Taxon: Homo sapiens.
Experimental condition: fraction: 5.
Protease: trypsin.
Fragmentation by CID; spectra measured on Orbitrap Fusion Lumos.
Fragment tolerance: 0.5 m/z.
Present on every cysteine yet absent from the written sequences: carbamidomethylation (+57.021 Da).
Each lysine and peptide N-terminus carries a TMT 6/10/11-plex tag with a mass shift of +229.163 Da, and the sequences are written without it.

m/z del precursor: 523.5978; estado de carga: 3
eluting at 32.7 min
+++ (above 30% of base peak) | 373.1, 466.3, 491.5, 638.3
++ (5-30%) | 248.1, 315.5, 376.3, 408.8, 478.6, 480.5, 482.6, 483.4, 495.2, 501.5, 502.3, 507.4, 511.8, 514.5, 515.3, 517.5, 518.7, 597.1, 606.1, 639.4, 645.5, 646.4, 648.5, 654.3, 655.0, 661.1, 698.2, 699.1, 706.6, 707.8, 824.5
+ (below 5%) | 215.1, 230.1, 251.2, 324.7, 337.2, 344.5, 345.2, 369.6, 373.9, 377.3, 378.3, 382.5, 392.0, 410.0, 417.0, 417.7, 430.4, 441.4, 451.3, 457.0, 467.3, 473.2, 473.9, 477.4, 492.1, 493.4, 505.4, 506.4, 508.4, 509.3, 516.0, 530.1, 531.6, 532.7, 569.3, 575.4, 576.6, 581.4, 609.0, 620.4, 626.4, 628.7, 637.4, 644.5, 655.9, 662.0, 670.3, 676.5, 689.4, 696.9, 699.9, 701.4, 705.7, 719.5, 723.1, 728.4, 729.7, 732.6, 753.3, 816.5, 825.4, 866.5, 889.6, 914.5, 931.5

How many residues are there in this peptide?
The peptide is 9 residues long.

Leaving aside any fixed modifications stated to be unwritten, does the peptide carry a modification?
No, none to report.

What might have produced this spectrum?
RDEDADMMK, 99%

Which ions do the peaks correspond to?
466.3 (b6++); 373.1 (b4++); 638.3 (y3+); 824.5 (y5+); 376.3 (y1+); 507.4 (y2+); 639.4 (y3+ isotope); 753.3 (y4+); 508.4 (y2+ isotope); 825.4 (y5+ isotope); 931.5 (b6+); 816.5 (b5+)

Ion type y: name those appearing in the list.
y1, y2, y3, y4 and y5.

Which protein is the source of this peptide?
Splicing factor C9orf78 (C9orf78, Q9NZ63), residues 109 to 117.

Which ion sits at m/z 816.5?
You are looking at b5+ at m/z 816.5, which corresponds to the first 5 residues (RDEDA), charge 1+.